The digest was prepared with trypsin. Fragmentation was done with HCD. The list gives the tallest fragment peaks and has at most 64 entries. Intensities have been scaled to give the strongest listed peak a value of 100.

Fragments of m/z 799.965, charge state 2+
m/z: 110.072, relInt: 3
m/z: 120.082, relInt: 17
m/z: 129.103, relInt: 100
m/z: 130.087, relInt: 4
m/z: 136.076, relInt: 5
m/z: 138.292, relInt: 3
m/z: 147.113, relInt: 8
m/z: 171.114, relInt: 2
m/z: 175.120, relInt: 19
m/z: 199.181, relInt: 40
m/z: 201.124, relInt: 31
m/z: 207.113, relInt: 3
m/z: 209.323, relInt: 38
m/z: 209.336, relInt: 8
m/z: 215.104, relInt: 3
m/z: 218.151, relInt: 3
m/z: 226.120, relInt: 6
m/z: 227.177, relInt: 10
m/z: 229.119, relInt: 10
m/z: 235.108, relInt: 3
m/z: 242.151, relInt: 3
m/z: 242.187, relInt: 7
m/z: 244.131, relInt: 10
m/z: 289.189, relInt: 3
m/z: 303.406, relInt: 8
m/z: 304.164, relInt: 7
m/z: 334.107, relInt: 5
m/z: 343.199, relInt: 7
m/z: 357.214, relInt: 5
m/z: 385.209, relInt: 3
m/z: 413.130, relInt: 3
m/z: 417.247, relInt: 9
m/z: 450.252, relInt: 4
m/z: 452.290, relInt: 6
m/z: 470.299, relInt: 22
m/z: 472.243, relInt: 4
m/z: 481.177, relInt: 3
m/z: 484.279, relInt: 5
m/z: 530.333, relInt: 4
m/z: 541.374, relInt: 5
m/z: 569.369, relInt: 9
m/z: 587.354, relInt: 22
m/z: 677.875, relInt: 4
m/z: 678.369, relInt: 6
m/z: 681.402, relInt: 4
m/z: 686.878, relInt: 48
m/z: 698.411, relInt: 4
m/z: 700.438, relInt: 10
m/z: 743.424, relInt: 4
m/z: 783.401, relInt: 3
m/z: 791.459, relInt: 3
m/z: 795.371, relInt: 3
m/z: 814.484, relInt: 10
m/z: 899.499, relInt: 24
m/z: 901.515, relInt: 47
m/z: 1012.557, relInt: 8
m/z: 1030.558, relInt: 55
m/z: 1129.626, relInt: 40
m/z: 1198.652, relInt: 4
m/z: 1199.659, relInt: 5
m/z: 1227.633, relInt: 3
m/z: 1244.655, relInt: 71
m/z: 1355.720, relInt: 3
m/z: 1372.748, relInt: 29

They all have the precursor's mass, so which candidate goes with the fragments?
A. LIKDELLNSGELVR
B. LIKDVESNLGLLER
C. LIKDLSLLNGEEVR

B

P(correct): 99%
Explained peaks: 171.11 internal LG, 175.12 y1, 199.18 a2, 201.12 internal VE-CO, 215.10 internal DV, 227.18 b2, 229.12 internal VE, 242.19 internal IK, 244.13 internal KD, 304.16 y2, 343.20 internal KDV, 357.21 internal IKD, 417.25 y3, 450.25 b8++, 452.29 b4-H2O, 470.30 b4, 472.24 internal KDVE, 530.33 y4, 541.37 a5, 569.37 b5, 587.35 y5, 677.88 y12-H2O++, 678.37 y12-NH3++, 686.88 y12++, 698.41 b6, 700.44 y6, 743.42 y13++, 814.48 y7, 901.52 y8, 1030.56 y9, 1129.63 y10, 1227.63 y11-NH3, 1244.66 y11, 1355.72 y12-NH3, 1372.75 y12